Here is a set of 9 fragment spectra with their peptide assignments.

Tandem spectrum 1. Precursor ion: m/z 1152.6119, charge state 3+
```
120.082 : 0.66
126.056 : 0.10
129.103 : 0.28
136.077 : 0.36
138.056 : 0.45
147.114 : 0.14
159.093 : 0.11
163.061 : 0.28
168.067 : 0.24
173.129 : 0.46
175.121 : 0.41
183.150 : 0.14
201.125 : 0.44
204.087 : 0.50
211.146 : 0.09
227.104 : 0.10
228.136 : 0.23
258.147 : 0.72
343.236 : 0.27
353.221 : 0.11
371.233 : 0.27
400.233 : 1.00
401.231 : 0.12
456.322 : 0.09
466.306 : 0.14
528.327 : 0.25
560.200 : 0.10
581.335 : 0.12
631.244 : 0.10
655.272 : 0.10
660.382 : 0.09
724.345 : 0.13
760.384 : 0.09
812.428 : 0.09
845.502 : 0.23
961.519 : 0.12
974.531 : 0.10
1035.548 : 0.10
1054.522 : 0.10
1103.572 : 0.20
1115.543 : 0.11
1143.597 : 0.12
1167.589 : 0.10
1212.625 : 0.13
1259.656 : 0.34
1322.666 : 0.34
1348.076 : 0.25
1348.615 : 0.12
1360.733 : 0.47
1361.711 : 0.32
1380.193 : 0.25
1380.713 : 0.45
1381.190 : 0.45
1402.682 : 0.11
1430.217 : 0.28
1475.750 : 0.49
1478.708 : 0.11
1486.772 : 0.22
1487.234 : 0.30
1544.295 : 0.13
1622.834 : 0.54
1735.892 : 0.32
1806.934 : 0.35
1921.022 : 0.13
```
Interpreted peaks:
ion	m/z
imm F	120.08
imm Y	136.08
a2	173.13
y1	175.12
b2	201.13
internal-LN	228.14
b3	258.15
a4	343.24
b4-H2O	353.22
b4	371.23
y4	400.23
b5-H2O	466.31
y5	528.33
b6-NH3	581.34
y8	845.50
y9	974.53
y10	1103.57
y22^2	1212.63
y12	1259.66
y24^2	1322.67
y13	1360.73
y25^2	1380.19
y14	1475.75
y27^2	1486.77
y15	1622.83
y16	1735.89
y17	1806.93
Candidate peptides:
1) TVGLLNVDGYYNNLLALFDTGVEEGFIKPGAR (confident, 99%)
Formula: C158H243N39O48 | Monoisotopic mass: 3454.7773 Da | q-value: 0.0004 | Neutral mass: 3454.814 Da

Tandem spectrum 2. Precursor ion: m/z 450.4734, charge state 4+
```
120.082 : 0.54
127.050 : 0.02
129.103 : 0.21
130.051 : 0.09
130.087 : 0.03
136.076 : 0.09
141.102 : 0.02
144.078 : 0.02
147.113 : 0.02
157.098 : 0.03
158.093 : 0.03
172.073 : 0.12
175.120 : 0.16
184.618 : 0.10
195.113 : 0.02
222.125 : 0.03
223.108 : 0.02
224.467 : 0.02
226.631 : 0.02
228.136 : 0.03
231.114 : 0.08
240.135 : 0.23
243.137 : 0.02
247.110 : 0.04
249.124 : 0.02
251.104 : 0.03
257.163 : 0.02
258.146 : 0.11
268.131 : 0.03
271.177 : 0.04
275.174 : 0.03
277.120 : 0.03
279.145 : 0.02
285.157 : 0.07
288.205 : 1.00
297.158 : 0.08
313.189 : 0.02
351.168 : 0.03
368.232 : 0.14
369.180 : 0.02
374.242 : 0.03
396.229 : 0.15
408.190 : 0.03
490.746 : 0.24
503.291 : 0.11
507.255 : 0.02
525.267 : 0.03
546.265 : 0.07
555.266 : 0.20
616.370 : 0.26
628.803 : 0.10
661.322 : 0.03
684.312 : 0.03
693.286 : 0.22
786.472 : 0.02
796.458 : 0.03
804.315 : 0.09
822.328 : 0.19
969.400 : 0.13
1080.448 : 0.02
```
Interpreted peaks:
ion	m/z
imm F	120.08
internal-GV-CO	129.10
imm Y	136.08
internal-GV	157.10
y1-NH3	158.09
y1	175.12
b2-H2O	240.14
internal-EF-CO	249.12
b2	258.15
y2-NH3	271.18
internal-EF	277.12
y2	288.21
b3-H2O	297.16
b4-H2O	396.23
y7^2	490.75
b5-H2O	525.27
y8-H2O^2	546.27
y8^2	555.27
y9^2	628.80
y5	661.32
Candidate peptides:
1) EKGVEFEYREEDLR (confident, 99%)
Formula: C78H119N21O28 | Monoisotopic mass: 1797.8533 Da | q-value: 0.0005 | Neutral mass: 1797.864 Da

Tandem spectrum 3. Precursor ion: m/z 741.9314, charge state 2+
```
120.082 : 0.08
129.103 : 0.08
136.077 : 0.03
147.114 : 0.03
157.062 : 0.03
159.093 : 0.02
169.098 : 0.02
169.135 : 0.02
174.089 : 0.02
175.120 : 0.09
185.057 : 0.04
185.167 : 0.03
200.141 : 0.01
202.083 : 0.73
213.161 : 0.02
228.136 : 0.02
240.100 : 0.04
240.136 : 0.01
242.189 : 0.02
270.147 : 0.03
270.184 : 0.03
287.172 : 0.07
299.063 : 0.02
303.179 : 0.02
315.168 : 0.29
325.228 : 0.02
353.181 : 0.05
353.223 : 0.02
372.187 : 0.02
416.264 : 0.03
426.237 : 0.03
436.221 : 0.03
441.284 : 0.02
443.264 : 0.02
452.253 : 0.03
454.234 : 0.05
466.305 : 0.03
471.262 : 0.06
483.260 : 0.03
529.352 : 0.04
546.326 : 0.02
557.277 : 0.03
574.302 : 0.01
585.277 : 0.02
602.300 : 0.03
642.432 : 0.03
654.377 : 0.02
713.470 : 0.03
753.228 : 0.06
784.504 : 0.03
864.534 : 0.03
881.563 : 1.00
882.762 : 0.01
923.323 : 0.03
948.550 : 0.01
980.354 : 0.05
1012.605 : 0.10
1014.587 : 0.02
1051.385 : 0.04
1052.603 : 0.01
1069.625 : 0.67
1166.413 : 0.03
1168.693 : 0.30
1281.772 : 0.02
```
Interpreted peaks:
ion	m/z
internal-PA	169.10
a2	174.09
y1	175.12
b2-NH3	185.06
internal-IV-CO	185.17
internal-NI-CO	200.14
b2	202.08
internal-IV	213.16
internal-NI	228.14
internal-PAA	240.14
internal-IVG	270.18
a3	287.17
y2	303.18
b3	315.17
internal-PAAL	353.22
y3	416.26
y8^2	441.28
a5	443.26
b5-NH3	454.23
internal-PAALL	466.31
b5	471.26
y4	529.35
a6	574.30
b6-NH3	585.28
b6	602.30
y5	642.43
y6	713.47
y7	784.50
y8-NH3	864.53
y8	881.56
y9	1012.61
y10-NH3	1052.60
y10	1069.63
y11	1168.69
y12	1281.77
Candidate peptides:
1) SNIVGMPAALLLQR (confident, 99%)
Formula: C65H115N19O18S | Monoisotopic mass: 1481.8388 Da | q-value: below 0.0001 | Neutral mass: 1481.848 Da

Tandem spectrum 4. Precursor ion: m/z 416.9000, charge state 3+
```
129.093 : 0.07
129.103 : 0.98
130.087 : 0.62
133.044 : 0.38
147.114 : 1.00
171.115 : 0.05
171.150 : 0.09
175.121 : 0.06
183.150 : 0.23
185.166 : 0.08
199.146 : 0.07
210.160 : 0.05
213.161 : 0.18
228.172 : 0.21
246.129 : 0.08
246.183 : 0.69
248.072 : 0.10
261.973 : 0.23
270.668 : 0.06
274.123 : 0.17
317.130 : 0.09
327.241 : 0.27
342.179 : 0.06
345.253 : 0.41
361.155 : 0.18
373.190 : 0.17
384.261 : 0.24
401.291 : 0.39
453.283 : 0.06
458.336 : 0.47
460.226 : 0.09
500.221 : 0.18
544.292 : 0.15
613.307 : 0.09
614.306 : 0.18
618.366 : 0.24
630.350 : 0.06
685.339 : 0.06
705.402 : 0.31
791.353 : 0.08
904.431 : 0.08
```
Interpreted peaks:
ion	m/z
y1-H2O	129.10
y1-NH3	130.09
imm C(cam)	133.04
y1	147.11
internal-VV-CO	171.15
internal-LV-CO	185.17
internal-VV	199.15
b2-H2O	210.16
internal-LV	213.16
b2	228.17
internal-C[+57.0215]L-CO	246.13
y2	246.18
internal-C[+57.0215]S	248.07
internal-C[+57.0215]L	274.12
internal-VGC[+57.0215]	317.13
b3	327.24
y3	345.25
internal-SC[+57.0215]L	361.16
internal-C[+57.0215]LV	373.19
b4	384.26
y4	458.34
internal-SC[+57.0215]LV	460.23
b5	544.29
b6-H2O	613.31
b6-NH3	614.31
y5	618.37
y6	705.40
b7	791.35
b8	904.43
Candidate peptides:
1) KVVGC[+57.0215]SC[+57.0215]LVVK (confident, 99%)
Formula: C53H97N15O15S2 | Monoisotopic mass: 1247.6730 Da | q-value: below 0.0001 | Neutral mass: 1247.678 Da

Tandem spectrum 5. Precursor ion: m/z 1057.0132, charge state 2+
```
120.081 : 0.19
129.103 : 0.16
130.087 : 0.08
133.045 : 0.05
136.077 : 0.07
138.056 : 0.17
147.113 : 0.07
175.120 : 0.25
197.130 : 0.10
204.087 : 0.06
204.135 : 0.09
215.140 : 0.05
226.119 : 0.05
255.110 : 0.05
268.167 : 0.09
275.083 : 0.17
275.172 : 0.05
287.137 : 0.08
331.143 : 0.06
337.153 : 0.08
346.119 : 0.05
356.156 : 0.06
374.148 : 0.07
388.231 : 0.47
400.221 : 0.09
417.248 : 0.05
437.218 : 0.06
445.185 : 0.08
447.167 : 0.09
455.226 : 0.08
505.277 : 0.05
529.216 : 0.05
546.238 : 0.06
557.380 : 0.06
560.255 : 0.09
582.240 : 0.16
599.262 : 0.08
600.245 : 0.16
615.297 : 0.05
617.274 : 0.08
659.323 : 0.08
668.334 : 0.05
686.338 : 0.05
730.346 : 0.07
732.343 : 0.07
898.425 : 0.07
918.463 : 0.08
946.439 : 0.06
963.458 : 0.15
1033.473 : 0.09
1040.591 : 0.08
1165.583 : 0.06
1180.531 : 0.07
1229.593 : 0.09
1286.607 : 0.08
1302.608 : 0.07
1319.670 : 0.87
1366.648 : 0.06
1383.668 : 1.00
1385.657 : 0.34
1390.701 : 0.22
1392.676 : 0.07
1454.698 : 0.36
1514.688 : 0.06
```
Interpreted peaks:
ion	m/z
imm F	120.08
y1-H2O	129.10
y1-NH3	130.09
imm C(cam)	133.05
imm Y	136.08
y1	147.11
b2-H2O	197.13
y2	204.14
b2	215.14
internal-APG	226.12
b3-H2O	268.17
y3	275.17
internal-TAN	287.14
internal-C[+57.0215]VA	331.14
internal-ANC[+57.0215]	346.12
internal-NC[+57.0215]V	374.15
b4	400.22
internal-ANC[+57.0215]V	445.19
internal-TANC[+57.0215]	447.17
internal-M[+15.9949]FYA	529.22
b5	560.26
y11^2	615.30
b6	659.32
y6	732.34
y9	1033.47
y11	1229.59
y12	1286.61
y13-CH4SO	1319.67
y13-NH3	1366.65
y13	1383.67
y14-CH4SO	1390.70
y14	1454.70
Candidate peptides:
1) ITANC[+57.0215]VAPGPVATEM[+15.9949]FYAGK (confident, 99%)
Formula: C93H145N23O29S2 | Monoisotopic mass: 2112.0020 Da | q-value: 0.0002 | Neutral mass: 2112.012 Da

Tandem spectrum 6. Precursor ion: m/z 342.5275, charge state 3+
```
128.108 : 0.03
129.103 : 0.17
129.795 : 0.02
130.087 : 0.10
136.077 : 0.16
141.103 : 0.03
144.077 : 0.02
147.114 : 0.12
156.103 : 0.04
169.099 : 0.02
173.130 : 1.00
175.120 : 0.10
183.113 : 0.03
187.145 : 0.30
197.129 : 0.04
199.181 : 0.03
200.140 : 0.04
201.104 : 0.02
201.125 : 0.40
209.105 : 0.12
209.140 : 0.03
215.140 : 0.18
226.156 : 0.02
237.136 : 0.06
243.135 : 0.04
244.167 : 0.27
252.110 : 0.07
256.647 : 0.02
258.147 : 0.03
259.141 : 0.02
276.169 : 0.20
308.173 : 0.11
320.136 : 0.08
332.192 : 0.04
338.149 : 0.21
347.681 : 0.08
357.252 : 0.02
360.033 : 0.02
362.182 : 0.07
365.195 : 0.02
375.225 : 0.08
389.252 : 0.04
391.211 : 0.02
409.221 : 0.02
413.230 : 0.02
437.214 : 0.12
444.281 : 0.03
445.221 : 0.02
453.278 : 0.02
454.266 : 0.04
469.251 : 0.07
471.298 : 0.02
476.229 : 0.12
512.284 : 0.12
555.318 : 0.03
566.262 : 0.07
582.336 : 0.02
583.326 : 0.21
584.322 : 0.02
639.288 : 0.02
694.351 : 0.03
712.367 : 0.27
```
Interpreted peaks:
ion	m/z
y1-H2O	129.10
y1-NH3	130.09
y1	147.11
a2	173.13
b2-H2O	183.11
b2	201.13
internal-AH	209.11
internal-HV-CO	209.14
internal-IE-CO	215.14
internal-HV	237.14
internal-IE	243.14
y4^2	256.65
y2-H2O	258.15
internal-AHV	308.17
internal-EAH-H2O	320.14
internal-EAH	338.15
y6-H2O^2	347.68
y3	375.23
y7^2	413.23
y4	512.28
y5	583.33
y6-H2O	694.35
y6	712.37
Candidate peptides:
1) SLIEAHVEK (confident, 99%)
Formula: C45H76N12O15 | Monoisotopic mass: 1024.5553 Da | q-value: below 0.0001 | Neutral mass: 1024.561 Da

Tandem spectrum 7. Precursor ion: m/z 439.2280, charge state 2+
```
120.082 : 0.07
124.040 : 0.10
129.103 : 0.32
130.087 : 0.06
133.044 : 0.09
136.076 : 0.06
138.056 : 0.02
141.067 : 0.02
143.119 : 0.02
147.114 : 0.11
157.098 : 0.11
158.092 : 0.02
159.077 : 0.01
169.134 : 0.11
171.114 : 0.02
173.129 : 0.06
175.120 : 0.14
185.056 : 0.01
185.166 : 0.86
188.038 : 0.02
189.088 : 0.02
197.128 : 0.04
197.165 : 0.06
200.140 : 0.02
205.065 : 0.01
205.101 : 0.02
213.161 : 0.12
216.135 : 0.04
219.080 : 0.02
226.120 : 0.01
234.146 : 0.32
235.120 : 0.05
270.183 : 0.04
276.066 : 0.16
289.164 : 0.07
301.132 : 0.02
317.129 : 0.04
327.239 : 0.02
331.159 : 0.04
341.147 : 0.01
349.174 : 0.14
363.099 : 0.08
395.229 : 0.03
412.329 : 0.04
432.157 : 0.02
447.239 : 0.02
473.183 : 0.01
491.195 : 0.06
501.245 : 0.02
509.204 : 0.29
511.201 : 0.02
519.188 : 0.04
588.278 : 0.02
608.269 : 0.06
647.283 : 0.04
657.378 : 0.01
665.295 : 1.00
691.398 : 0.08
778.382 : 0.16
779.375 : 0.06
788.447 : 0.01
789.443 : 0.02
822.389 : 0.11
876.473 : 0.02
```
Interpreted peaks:
ion	m/z
y1-H2O	129.10
y1-NH3	130.09
imm C(cam)	133.04
internal-IG-CO	143.12
y1	147.11
internal-GV	157.10
internal-IG	171.11
a2	185.17
b2	213.16
y2-H2O	216.14
y2	234.15
b3	270.18
internal-C[+57.0215]D	276.07
internal-GVC[+57.0215]	317.13
y3-H2O	331.16
y3	349.17
internal-C[+57.0215]DS	363.10
internal-GVC[+57.0215]D	432.16
y4-H2O	491.20
y4	509.20
y5	608.27
y6-H2O	647.28
y6	665.30
y7	778.38
Candidate peptides:
1) VIGVC[+57.0215]DSK (confident, 99%)
Formula: C36H64N10O13S | Monoisotopic mass: 876.4375 Da | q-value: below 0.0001 | Neutral mass: 876.441 Da

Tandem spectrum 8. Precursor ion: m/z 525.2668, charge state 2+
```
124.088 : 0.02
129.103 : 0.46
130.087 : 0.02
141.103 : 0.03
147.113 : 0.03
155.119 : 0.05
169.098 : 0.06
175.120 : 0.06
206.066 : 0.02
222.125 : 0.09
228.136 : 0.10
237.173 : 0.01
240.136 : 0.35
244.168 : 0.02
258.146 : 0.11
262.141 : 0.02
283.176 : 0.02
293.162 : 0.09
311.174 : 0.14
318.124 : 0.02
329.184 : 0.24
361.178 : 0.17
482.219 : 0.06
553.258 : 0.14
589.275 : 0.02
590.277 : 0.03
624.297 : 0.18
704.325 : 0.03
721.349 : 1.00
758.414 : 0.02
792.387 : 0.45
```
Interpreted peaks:
ion	m/z
internal-AP-CO	141.10
internal-AP	169.10
y1	175.12
b2-H2O	240.14
b2	258.15
b3-H2O	311.17
y2-NH3	318.12
b3	329.18
y6^2	361.18
y3	482.22
y4	553.26
y5	624.30
y6-NH3	704.33
y6	721.35
y7	792.39
Candidate peptides:
1) EKAPAAFC[+57.0215]R (confident, 99%)
Formula: C45H72N14O13S | Monoisotopic mass: 1048.5124 Da | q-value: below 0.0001 | Neutral mass: 1048.519 Da

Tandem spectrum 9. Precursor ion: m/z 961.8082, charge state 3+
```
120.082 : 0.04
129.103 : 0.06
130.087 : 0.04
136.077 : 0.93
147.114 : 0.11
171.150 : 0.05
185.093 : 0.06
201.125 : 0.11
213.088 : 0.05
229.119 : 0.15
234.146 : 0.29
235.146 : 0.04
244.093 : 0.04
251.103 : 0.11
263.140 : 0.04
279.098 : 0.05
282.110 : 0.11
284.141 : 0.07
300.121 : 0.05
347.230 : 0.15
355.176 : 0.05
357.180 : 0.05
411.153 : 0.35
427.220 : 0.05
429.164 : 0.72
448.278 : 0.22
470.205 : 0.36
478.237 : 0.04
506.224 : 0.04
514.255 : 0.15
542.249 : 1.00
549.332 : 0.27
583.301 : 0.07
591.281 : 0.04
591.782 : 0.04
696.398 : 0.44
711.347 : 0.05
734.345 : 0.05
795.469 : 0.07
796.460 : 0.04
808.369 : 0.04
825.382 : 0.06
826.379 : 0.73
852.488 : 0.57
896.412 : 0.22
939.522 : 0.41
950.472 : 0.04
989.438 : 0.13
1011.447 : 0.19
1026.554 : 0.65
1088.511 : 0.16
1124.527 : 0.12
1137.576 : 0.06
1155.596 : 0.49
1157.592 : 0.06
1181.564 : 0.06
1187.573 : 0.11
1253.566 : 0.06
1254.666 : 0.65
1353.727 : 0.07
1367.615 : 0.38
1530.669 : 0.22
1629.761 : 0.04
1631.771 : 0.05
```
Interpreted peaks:
ion	m/z
imm F	120.08
y1-H2O	129.10
y1-NH3	130.09
imm Y	136.08
y1	147.11
a2	185.09
internal-LS	201.13
b2	213.09
internal-DL	229.12
y2	234.15
internal-YV-CO	235.15
internal-GAD	244.09
internal-DY-CO	251.10
internal-YV	263.14
internal-DY	279.10
b3-H2O	282.11
internal-PW	284.14
b3	300.12
y3	347.23
internal-PWA	355.18
internal-ADLG	357.18
b4-H2O	411.15
internal-PSEI	427.22
b4	429.16
y4	448.28
internal-PWAD	470.21
a5	514.26
b5	542.25
y5	549.33
y6	696.40
y7	795.47
b7	825.38
y8	852.49
b8	896.41
y9	939.52
b9	1011.45
y10	1026.55
b10	1124.53
y11-H2O	1137.58
y11	1155.60
b11	1181.56
y12	1254.67
y13	1353.73
b13	1367.62
b14	1530.67
b15	1629.76
Candidate peptides:
1) DPSEIPWADLGADYVVESSGVFTTLSK (confident, 99%)
Formula: C130H195N29O45 | Monoisotopic mass: 2882.3862 Da | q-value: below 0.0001 | Neutral mass: 2882.403 Da

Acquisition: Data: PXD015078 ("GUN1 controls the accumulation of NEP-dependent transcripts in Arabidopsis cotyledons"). Organism of origin: Arabidopsis thaliana. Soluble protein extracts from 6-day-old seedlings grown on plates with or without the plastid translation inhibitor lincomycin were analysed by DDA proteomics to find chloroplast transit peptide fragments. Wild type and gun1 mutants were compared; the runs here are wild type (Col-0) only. The peptides come from proteins digested with trypsin. Mass spectrometer used: Q Exactive.